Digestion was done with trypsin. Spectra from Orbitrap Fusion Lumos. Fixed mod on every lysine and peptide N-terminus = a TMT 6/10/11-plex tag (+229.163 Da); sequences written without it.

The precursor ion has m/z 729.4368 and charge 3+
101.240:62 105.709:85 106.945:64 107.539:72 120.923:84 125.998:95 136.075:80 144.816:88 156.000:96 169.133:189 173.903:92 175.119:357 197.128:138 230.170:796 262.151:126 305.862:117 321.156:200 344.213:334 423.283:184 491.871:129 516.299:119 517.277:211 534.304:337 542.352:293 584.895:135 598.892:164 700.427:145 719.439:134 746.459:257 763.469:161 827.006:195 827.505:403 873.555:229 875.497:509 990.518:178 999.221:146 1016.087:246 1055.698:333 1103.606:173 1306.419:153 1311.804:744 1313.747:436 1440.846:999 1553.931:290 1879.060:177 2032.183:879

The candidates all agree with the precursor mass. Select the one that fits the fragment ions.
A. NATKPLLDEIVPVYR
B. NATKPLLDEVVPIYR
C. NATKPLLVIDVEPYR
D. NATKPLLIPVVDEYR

(A)
Matching b and y ions: 16 for A, 13 for B, 9 for C and 9 for D.

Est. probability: 99%
Matched peaks: imm Y (136.075) | int VP-28 (169.133) | y1 (175.119) | int VP (197.128) | cleaved tag (230.170) | y2-17 (321.156) | b1 (344.213) | b3 (516.299) | y4-17 (517.277) | y4 (534.304) | b6(2+) (542.352) | b7(2+) (598.892) | y6 (746.459) | b11(2+) (827.006) | b4 (873.555) | y7 (875.497) | y8 (990.518) | y9 (1103.606) | b8 (1311.804) | y11 (1313.747) | b9 (1440.846) | b10 (1553.931)